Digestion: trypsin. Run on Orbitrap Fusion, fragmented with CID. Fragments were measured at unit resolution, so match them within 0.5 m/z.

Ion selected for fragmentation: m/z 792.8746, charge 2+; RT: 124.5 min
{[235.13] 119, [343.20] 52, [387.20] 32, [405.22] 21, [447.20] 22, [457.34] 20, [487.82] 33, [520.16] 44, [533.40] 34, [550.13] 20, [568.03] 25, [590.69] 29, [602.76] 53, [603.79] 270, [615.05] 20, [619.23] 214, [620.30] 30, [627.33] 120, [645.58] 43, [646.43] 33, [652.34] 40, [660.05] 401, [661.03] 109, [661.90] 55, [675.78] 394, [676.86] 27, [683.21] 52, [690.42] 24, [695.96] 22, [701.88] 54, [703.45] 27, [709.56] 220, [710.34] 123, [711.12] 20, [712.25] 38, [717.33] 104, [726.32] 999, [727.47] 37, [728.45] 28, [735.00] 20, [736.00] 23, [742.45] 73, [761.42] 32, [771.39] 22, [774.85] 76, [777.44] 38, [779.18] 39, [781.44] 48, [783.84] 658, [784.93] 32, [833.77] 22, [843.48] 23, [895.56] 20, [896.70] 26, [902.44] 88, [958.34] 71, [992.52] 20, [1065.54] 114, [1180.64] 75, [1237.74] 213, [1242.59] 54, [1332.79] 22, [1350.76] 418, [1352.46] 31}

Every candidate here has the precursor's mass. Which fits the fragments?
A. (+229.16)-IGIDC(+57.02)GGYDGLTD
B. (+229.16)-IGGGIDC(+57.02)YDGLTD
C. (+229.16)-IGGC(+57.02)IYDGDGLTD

Pick B, (+229.16)-IGGGIDC(+57.02)YDGLTD. Count of matched b and y ions: 11 for A, 16 for B and 10 for C.

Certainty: 0.99
Peak assignments: y2 at 235.13, b1 at 343.20, y4-H2O at 387.20, y4 at 405.22, b3 at 457.34, y5 at 520.16, b5 at 627.33, y6 at 683.21, b6 at 742.45, parent-H2O++ at 783.84, y7 at 843.48, b7 at 902.44, y8 at 958.34, b8 at 1065.54, b9 at 1180.64, b10 at 1237.74, y12 at 1242.59, b11-H2O at 1332.79, b11 at 1350.76